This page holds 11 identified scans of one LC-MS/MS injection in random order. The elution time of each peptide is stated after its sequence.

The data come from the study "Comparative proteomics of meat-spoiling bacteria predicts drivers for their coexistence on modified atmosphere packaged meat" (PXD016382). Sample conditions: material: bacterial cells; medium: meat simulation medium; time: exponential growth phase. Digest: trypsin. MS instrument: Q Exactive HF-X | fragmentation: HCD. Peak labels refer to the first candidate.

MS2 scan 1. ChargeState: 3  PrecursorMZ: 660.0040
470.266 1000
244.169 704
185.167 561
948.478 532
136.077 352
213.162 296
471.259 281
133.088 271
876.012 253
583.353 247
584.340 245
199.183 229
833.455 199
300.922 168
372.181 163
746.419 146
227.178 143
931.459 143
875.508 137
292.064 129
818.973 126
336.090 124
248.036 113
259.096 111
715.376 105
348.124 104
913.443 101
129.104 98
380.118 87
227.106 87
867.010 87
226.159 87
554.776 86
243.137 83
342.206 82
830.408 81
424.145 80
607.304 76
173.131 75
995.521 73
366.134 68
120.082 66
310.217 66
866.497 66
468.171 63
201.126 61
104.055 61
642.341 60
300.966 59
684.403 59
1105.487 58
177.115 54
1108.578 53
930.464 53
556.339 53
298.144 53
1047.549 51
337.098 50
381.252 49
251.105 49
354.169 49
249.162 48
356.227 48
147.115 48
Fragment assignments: 147.115 y1, 244.169 y2, 470.266 y4, 583.353 y5, 746.419 y6, 833.455 y7, 948.478 y8, 1047.549 y9, 213.162 b2, 342.206 b3, 584.340 b5, 715.376 b6, 830.408 b7, 931.459 b8, 129.104 y1-H2O, 226.159 y2-H2O, 930.464 y8-H2O, 913.443 b8-H2O, 185.167 a2, 556.339 a5, 173.131 internal-TV-CO, 201.126 internal-TV, 227.106 internal-PE, 243.137 internal-IE, 251.105 internal-SY, 259.096 internal-EE, 348.124 internal-MDT, 354.169 internal-IEE-H2O, 366.134 internal-DSY, 372.181 internal-IEE, 104.055 immonium M, 136.077 immonium Y
Suggested sequence: VIEELMDTVDSYIPEPK (confidence 0.99)
RT: 61.4 min

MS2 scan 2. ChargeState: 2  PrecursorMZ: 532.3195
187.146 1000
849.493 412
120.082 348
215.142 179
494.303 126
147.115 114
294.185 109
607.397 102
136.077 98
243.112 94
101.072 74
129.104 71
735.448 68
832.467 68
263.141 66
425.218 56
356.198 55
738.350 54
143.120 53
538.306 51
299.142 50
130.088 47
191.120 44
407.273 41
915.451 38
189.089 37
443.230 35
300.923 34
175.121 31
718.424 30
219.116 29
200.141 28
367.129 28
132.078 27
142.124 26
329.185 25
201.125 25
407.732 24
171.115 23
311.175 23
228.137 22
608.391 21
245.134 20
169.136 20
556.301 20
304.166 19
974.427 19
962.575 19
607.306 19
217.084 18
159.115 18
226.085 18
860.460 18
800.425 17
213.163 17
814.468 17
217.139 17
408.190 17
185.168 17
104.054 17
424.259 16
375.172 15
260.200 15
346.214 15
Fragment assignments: 147.115 y1, 294.185 y2, 407.273 y3, 494.303 y4, 735.448 y6, 849.493 y7, 962.575 y8, 215.142 b2, 329.185 b3, 129.104 y1-H2O, 130.088 y1-NH3, 718.424 y6-NH3, 832.467 y7-NH3, 311.175 b3-H2O, 187.146 a2, 200.141 internal-LN-CO, 201.125 internal-LS, 228.137 internal-LN, 243.112 internal-NQ, 356.198 internal-LNQ, 443.230 internal-NQLS, 101.072 immonium Q, 120.082 immonium F
Suggested sequence: TLNQLSIFK (confidence 0.99)
RT: 52.1 min

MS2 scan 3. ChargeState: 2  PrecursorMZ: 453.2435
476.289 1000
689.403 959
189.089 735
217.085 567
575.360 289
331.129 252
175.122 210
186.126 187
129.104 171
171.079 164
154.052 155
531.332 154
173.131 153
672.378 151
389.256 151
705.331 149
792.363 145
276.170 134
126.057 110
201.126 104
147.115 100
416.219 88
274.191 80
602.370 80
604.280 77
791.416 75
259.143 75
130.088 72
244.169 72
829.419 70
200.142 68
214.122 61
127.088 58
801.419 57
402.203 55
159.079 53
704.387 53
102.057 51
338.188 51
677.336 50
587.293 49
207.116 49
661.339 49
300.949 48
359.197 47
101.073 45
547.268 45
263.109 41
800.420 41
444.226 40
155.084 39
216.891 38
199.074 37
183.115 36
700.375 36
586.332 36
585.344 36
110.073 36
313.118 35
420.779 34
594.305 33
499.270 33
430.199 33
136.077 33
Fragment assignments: 175.122 y1, 276.170 y2, 389.256 y3, 476.289 y4, 575.360 y5, 689.403 y6, 217.085 b2, 331.129 b3, 430.199 b4, 259.143 y2-NH3, 672.378 y6-NH3, 801.419 y7-NH3, 199.074 b2-H2O, 313.118 b3-H2O, 189.089 a2, 402.203 a4, 186.126 internal-NV-CO, 214.122 internal-NV, 102.057 immonium E
Suggested sequence: SENVSITR (confidence 0.99)
Probably co-isolated: LSTGMGPDK, charge 2, m/z 453.23; its peaks: 147.115 y1, 201.126 b2, 359.197 b4, 416.219 y4, 604.280 y6, 705.331 y7, 792.363 y8
RT: 29.0 min

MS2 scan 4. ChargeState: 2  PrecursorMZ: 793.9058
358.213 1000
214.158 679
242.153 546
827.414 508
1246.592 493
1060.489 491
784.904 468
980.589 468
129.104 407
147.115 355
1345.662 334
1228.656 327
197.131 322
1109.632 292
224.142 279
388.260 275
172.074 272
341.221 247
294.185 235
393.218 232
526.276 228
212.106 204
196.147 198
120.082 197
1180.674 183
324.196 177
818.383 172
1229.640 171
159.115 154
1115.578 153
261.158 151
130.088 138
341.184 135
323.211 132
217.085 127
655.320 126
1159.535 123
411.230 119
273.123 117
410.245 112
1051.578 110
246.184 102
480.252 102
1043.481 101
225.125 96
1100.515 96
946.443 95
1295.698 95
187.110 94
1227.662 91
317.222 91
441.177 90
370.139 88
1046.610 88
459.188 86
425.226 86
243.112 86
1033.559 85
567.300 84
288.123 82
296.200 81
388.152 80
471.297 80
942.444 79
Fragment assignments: 147.115 y1, 294.185 y2, 425.226 y3, 526.276 y4, 655.320 y5, 818.383 y6, 946.443 y7, 1060.489 y8, 1246.592 y10, 1345.662 y11, 242.153 b2, 341.221 b3, 129.104 y1-H2O, 130.088 y1-NH3, 224.142 b2-H2O, 225.125 b2-NH3, 323.211 b3-H2O, 324.196 b3-NH3, 410.245 b4-H2O, 411.230 b4-NH3, 214.158 a2, 784.904 p-H2O^2, 159.115 internal-VS-CO, 187.110 internal-VS, 243.112 internal-NQ, 120.082 immonium F
Suggested sequence: QLVSVNQYETMFK (confidence 0.99)
RT: 53.1 min

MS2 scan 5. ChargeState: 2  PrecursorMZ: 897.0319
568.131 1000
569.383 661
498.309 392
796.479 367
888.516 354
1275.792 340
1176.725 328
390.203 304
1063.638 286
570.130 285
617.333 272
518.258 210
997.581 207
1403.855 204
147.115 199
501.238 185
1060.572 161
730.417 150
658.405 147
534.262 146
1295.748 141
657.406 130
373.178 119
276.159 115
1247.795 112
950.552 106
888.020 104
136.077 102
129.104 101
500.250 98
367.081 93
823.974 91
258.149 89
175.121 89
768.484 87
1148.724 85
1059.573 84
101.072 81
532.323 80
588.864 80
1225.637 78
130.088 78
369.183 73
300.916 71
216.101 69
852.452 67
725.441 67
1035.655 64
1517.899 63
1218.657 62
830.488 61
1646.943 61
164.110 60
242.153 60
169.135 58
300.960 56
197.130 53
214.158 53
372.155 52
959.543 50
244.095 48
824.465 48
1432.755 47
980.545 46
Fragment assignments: 147.115 y1, 276.159 y2, 390.203 y3, 518.258 y4, 617.333 y5, 730.417 y6, 997.581 y9, 1295.748 y12, 498.309 b4, 725.441 b6, 796.479 b7, 950.552 b9, 1063.638 b10, 532.323 b10^2, 1176.725 b11, 588.864 b11^2, 1275.792 b12, 1403.855 b13, 1517.899 b14, 1646.943 b15, 823.974 b15^2, 129.104 y1-H2O, 130.088 y1-NH3, 258.149 y2-H2O, 373.178 y3-NH3, 500.250 y4-H2O, 501.238 y4-NH3, 980.545 y9-NH3, 768.484 a7, 1148.724 a11, 1247.795 a12, 888.020 p-H2O^2, 888.516 p-NH3^2, 216.101 internal-NE-CO, 244.095 internal-NE, 372.155 internal-QNE, 101.072 immonium Q
Suggested sequence: RLLDLNAPGIIVQNEK (confidence 0.99)
RT: 51.5 min

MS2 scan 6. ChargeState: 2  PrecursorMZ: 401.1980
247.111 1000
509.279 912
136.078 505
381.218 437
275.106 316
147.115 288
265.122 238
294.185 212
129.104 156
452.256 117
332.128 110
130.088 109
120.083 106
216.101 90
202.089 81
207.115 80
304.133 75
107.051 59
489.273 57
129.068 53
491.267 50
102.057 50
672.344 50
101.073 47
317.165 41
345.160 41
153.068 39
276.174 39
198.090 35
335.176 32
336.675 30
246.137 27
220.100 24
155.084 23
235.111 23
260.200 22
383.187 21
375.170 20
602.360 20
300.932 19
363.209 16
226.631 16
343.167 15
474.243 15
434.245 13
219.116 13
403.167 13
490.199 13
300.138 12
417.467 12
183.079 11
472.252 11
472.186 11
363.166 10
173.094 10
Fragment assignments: 147.115 y1, 294.185 y2, 381.218 y3, 452.256 y4, 226.631 y4^2, 509.279 y5, 672.344 y6, 336.675 y6^2, 129.104 y1-H2O, 130.088 y1-NH3, 276.174 y2-H2O, 363.209 y3-H2O, 434.245 y4-H2O, 491.267 y5-H2O, 246.137 y5-H2O^2, 275.106 b2-H2O, 332.128 b3-H2O, 403.167 b4-H2O, 490.199 b5-H2O, 102.057 a1, 265.122 a2, 101.073 internal-GA-CO, 129.068 internal-GA, 198.090 internal-GAS-H2O, 207.115 internal-SF-CO, 216.101 internal-GAS, 235.111 internal-SF, 120.083 immonium F, 136.078 immonium Y
Suggested sequence: EYGASFK (confidence 0.99)
RT: 31.4 min

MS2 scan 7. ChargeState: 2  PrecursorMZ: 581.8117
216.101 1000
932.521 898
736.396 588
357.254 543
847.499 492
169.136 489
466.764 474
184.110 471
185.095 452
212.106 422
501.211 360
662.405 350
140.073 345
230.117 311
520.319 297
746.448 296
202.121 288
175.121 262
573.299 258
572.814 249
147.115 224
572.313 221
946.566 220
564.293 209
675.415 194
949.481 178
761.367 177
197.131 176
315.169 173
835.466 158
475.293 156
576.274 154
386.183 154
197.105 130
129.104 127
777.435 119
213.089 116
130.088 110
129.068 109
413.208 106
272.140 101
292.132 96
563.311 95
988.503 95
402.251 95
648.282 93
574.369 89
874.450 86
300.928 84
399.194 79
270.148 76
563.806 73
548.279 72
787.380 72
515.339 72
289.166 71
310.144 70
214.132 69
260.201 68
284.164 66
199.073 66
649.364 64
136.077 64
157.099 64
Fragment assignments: 175.121 y1, 289.166 y2, 402.251 y3, 515.339 y4, 662.405 y5, 777.435 y6, 949.481 y8, 214.132 b2, 386.183 b4, 501.211 b5, 648.282 b6, 761.367 b7, 874.450 b8, 988.503 b9, 272.140 y2-NH3, 197.105 b2-NH3, 573.299 p-NH3^2
Suggested sequence: GRGDDFIINR (confidence 0.99)
Probably co-isolated: TNVTATVSQIK, charge 2, m/z 581.34; its peaks: 147.115 y1, 216.101 b2, 260.201 y2, 315.169 b3, 475.293 y4, 675.415 y6, 746.448 y7, 847.499 y8, 946.566 y9
RT: 37.6 min

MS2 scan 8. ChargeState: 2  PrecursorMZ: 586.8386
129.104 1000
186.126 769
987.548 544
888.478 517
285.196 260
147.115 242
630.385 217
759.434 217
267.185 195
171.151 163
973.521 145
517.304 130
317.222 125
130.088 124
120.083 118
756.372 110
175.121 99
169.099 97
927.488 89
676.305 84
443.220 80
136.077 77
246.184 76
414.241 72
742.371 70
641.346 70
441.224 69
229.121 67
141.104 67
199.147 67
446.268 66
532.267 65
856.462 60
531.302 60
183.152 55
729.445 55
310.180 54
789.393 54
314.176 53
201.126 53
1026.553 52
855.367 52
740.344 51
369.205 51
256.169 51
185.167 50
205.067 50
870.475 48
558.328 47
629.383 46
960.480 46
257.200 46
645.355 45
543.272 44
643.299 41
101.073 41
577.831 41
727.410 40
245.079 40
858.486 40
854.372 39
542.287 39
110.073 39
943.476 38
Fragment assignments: 147.115 y1, 246.184 y2, 317.222 y3, 446.268 y4, 517.304 y5, 630.385 y6, 759.434 y7, 888.478 y8, 987.548 y9, 558.328 y10^2, 186.126 b2, 285.196 b3, 414.241 b4, 727.410 b7, 927.488 b9, 1026.553 b10, 129.104 y1-H2O, 130.088 y1-NH3, 870.475 y8-H2O, 169.099 b2-NH3, 267.185 b3-H2O, 257.200 a3, 577.831 p-H2O^2, 201.126 internal-VE-CO, 229.121 internal-VE, 314.176 internal-ELA, 443.220 internal-EELA
Suggested sequence: GKVEELAEAVK (confidence 0.99)
RT: 37.5 min

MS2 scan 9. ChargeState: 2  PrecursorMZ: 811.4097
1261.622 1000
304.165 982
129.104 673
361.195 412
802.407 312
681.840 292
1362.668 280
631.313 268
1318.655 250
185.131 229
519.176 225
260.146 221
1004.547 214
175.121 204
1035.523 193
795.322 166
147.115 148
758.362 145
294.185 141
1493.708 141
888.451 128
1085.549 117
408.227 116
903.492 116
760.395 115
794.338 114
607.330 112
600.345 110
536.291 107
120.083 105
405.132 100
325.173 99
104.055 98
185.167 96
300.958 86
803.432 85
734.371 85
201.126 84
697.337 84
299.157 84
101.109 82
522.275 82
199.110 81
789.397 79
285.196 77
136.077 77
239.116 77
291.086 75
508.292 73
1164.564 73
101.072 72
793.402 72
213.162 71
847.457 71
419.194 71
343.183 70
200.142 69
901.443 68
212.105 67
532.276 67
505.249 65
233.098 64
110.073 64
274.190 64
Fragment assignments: 175.121 y1, 304.165 y2, 419.194 y3, 532.276 y4, 760.395 y6, 888.451 y7, 1035.523 y8, 1164.564 y9, 1261.622 y10, 631.313 y10^2, 1362.668 y11, 681.840 y11^2, 1493.708 y12, 260.146 b2, 361.195 b3, 734.371 b6, 1318.655 b11, 343.183 b3-H2O, 101.109 a1, 802.407 p-H2O^2, 185.167 internal-VL-CO, 199.110 internal-TP, 213.162 internal-VL, 233.098 internal-MT, 101.072 immonium Q, 104.055 immonium M, 120.083 immonium F
Suggested sequence: KMTPEFQEVLDER (confidence 0.99)
RT: 46.0 min

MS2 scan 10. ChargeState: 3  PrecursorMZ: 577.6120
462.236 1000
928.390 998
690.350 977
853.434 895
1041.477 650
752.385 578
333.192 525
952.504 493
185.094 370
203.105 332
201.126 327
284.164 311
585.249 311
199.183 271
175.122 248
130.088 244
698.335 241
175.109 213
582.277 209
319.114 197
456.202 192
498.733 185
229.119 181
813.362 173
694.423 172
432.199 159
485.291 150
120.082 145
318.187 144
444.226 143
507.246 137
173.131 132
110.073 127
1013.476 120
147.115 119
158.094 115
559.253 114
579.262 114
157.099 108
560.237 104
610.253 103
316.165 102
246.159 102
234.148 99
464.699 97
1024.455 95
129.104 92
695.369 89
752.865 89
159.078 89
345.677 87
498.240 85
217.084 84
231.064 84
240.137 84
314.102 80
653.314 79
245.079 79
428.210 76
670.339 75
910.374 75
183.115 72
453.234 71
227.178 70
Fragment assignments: 175.122 y1, 246.159 y2, 333.192 y3, 462.236 y4, 690.350 y6, 345.677 y6^2, 456.202 b4, 585.249 b5, 698.335 b6, 813.362 b7, 928.390 b8, 464.699 b8^2, 1041.477 b9, 158.094 y1-NH3, 316.165 y3-NH3, 444.226 y4-H2O, 559.253 y5-H2O, 560.237 y5-NH3, 910.374 b8-H2O, 1024.455 b9-NH3, 428.210 a4, 670.339 a6, 1013.476 a9, 159.078 internal-SA, 199.183 internal-LL-CO, 201.126 internal-ID-CO, 217.084 internal-ES, 227.178 internal-LL, 229.119 internal-ID, 231.064 internal-DD, 245.079 internal-DE, 110.073 immonium H, 120.082 immonium F
Suggested sequence: GNFHEIDDLLDESAR (confidence 0.99)
RT: 51.7 min

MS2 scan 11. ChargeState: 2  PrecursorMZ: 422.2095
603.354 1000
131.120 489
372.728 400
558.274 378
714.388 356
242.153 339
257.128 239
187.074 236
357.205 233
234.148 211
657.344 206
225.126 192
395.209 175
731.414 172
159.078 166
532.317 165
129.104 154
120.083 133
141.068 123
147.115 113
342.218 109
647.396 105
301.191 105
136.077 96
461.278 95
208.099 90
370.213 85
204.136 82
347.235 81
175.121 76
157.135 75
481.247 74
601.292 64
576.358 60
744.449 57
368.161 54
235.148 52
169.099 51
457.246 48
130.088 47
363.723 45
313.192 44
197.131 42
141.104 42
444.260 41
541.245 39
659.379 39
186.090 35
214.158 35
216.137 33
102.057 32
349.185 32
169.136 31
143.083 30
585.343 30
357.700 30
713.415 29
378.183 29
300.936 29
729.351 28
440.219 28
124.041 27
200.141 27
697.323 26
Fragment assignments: 175.121 y1, 395.209 y3, 558.274 y4, 657.344 y5, 187.074 b2, 378.183 y3-NH3, 541.245 y4-NH3, 159.078 a2, 102.057 immonium E, 136.077 immonium Y
Suggested sequence: GEVYGYR (confidence 0.98)
Probably co-isolated: VPAFKPGK, charge 2, m/z 422.26; its peaks: 147.115 y1, 197.131 b2, 204.136 y2, 301.191 y3, 576.358 y5, 647.396 y6, 744.449 y7
RT: 30.3 min